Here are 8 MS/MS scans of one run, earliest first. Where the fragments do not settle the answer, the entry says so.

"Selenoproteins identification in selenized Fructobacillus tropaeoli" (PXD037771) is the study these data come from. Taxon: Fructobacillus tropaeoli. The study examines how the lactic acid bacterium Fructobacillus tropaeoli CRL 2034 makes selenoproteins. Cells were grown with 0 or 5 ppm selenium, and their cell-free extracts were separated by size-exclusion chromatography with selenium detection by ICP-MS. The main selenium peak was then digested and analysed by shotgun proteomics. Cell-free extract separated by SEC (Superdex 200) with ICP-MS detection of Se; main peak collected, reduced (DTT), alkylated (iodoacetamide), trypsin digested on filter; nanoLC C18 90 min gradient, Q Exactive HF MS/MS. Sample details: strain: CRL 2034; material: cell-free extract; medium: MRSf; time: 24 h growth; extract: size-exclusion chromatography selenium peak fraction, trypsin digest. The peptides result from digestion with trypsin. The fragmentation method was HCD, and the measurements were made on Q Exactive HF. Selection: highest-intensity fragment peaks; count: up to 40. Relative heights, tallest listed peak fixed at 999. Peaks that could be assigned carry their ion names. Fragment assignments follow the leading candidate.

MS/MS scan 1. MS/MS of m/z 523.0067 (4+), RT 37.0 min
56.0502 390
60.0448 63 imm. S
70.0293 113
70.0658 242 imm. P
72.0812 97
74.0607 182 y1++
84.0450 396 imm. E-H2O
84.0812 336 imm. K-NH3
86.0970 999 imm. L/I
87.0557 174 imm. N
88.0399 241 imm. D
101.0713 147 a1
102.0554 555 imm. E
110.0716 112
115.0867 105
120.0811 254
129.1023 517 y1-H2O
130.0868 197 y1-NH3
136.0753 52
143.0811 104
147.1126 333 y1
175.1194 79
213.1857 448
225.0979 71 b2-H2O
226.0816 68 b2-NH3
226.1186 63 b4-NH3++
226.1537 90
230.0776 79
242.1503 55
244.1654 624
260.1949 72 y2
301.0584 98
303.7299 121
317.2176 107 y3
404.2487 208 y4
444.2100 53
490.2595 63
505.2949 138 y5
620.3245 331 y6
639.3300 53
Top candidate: QNKPSKDELDNAEDTSGIK (0.90)
Modified residues: none; Taxon: Fructobacillus tropaeoli

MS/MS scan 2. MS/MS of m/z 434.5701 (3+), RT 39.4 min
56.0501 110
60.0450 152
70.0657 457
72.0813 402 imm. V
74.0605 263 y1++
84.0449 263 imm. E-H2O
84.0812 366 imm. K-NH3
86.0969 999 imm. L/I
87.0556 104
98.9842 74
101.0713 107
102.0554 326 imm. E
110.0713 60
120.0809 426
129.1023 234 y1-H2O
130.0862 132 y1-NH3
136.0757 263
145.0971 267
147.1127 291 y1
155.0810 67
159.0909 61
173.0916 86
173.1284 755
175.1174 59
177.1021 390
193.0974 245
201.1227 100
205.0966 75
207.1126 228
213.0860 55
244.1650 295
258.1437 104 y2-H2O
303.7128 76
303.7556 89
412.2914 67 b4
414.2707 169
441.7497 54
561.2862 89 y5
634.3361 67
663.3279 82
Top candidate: KALVEAEGDIEK (0.90)
Modified residues: none; Taxon: Fructobacillus tropaeoli

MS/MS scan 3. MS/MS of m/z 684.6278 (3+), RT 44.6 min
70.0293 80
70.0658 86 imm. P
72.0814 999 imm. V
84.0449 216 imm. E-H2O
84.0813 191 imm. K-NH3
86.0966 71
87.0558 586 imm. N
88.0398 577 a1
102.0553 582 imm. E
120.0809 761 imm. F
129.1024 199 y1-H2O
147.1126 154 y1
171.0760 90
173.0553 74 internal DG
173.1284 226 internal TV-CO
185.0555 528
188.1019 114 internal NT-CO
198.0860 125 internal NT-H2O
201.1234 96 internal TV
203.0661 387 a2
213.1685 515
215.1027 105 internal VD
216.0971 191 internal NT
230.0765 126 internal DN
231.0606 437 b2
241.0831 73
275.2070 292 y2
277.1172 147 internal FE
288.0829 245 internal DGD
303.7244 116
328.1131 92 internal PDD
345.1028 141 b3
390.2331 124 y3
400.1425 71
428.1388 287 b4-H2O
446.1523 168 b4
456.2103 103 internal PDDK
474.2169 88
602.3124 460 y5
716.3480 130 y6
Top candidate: DDNTVDGDFEEVNPDDKK (0.90)
Modified residues: none; Taxon: Fructobacillus tropaeoli

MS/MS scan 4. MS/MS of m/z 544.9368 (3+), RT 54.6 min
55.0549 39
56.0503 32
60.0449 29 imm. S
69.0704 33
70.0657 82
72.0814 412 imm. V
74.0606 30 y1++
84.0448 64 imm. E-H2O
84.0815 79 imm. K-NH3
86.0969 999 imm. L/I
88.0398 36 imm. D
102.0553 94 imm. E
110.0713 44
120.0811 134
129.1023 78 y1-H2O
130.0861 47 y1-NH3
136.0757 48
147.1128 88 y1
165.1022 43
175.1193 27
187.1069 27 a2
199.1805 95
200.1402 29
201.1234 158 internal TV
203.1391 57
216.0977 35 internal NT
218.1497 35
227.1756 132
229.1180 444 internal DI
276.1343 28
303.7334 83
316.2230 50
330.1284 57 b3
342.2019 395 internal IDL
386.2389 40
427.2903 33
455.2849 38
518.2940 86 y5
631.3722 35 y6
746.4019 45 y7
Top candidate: VDDIDSEIDLGNTVK (0.90)
Modified residues: none; Taxon: Fructobacillus tropaeoli

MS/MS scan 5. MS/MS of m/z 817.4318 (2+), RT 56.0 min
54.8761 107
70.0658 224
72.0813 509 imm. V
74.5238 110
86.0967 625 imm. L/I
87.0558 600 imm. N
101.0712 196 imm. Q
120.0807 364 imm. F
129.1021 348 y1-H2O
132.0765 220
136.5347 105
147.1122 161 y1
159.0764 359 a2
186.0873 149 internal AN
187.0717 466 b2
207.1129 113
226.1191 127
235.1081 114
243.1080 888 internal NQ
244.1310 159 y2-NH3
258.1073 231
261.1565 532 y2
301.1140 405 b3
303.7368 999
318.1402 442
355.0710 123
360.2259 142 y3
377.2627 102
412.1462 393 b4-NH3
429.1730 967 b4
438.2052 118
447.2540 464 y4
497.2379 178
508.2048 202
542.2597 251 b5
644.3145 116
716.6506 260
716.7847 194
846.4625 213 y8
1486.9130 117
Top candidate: DANQIFVGQTLSVNK (0.99)
Modified residues: none

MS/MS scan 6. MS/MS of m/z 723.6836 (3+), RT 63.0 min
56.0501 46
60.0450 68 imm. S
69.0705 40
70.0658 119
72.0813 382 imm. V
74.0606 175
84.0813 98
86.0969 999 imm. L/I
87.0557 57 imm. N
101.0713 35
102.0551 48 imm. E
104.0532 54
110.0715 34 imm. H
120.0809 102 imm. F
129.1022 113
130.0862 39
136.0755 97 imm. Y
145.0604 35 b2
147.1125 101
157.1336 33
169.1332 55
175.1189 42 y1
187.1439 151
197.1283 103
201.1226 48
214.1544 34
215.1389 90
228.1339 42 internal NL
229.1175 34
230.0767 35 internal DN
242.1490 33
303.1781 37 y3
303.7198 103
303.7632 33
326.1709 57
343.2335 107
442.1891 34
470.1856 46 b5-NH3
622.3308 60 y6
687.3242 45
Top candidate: GSDNLLASNYFEHVYGVAGR (0.60)

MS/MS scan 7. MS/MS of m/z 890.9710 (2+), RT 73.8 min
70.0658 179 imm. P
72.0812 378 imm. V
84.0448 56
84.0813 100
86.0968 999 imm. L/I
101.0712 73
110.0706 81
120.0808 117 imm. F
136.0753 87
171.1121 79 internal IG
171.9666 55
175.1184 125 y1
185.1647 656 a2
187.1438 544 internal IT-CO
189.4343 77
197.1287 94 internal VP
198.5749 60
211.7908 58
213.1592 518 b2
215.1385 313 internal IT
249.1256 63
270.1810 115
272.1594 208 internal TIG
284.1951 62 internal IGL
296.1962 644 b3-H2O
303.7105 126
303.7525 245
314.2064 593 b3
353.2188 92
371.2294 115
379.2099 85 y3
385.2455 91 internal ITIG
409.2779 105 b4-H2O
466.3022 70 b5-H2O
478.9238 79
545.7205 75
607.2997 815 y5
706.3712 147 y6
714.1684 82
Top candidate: VITIGLDDTFVPMGFR (0.90)
Modified residues: none

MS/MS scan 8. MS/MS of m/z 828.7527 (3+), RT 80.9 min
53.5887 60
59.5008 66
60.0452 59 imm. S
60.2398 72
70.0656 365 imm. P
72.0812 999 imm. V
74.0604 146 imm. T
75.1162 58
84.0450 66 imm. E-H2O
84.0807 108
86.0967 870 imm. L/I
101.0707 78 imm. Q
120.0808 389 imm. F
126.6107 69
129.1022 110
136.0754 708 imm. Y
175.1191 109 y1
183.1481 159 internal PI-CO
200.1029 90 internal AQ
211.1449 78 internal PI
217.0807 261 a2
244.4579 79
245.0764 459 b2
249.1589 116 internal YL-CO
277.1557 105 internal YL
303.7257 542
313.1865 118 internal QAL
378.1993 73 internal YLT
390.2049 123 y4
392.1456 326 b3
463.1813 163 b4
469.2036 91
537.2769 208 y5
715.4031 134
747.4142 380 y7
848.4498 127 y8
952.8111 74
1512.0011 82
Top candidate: DEFAQALQAADTVYLTPIFGSAR (0.90)
Modified residues: none; Taxon: Fructobacillus tropaeoli